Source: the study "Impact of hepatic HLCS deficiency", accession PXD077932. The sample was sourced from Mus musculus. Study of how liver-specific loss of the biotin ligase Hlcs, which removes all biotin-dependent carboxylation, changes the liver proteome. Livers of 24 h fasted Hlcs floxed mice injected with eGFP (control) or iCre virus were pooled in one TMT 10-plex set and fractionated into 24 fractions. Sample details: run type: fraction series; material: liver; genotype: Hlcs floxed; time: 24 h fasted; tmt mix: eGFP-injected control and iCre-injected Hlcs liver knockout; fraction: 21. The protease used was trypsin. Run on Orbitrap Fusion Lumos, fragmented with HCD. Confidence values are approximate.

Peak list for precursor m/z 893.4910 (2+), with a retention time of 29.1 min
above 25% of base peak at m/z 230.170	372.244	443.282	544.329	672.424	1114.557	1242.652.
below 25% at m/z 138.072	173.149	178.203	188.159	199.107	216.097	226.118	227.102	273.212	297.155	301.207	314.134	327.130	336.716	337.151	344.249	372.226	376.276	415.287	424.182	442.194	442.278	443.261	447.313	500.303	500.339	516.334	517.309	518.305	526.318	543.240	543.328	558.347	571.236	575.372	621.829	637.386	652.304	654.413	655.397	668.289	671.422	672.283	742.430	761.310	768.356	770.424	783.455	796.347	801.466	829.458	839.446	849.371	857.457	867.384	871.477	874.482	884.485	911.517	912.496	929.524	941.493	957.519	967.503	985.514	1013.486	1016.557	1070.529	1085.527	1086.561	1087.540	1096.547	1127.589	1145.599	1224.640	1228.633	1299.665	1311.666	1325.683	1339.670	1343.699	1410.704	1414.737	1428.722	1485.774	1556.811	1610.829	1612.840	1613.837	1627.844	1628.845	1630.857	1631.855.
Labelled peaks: internal TP = 199.107; internal SQ = 216.097; internal PQ = 226.118; internal PE = 227.102; intact tag = 230.170; a1 = 273.212; internal PQA = 297.155; b1 = 301.207; internal PES = 314.134; a2 = 344.249; b2 = 372.244; y1 = 376.276; a3 = 415.287; internal PESQ = 442.194; b3 = 443.282; y2 = 447.313; a4 = 516.334; b4-H2O = 526.318; b4 = 544.329; y3-NH3 = 558.347; internal PESQE = 571.236; y3 = 575.372; y9 2+ = 621.829; y4-H2O = 654.413; y4-NH3 = 655.397; internal PESQEP = 668.289; y4 = 672.424; a6 = 742.430; b6 = 770.424; y5-H2O = 783.455; y5 = 801.466; a7 = 829.458; b7-H2O = 839.446; b7 = 857.457; precursor-H2O 2+ = 884.485; y6-H2O = 911.517; y6-NH3 = 912.496; y6 = 929.524; a8 = 957.519; b8-H2O = 967.503; b8 = 985.514; y7 = 1016.557; a9 = 1086.561; b9-H2O = 1096.547; b9 = 1114.557; y8-H2O = 1127.589; y8 = 1145.599; y9-H2O = 1224.640; y9 = 1242.652; a11 = 1311.666; y10-H2O = 1325.683; b11 = 1339.670; y10 = 1343.699; b12 = 1410.704; y11 = 1414.737; y12 = 1485.774
Call: [+229.1629]-AAATPESQEPQAK[+229.1629]
Chance of being right: 99%
Modified residues: a TMT 6/10/11-plex tag on the N-terminus and a TMT 6/10/11-plex tag on K13
Formula: C71[13C]8H130N18[15N]2O26
Precursor mass error: +0.0 ppm
Intensity explained: 81%
Bonds covered: 12 of 12
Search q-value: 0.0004
Protein match: MARCKS-related protein (Marcksl1, P28667)
Residues: 145-157
Organism: Mus musculus
Residues the ladder does not order: none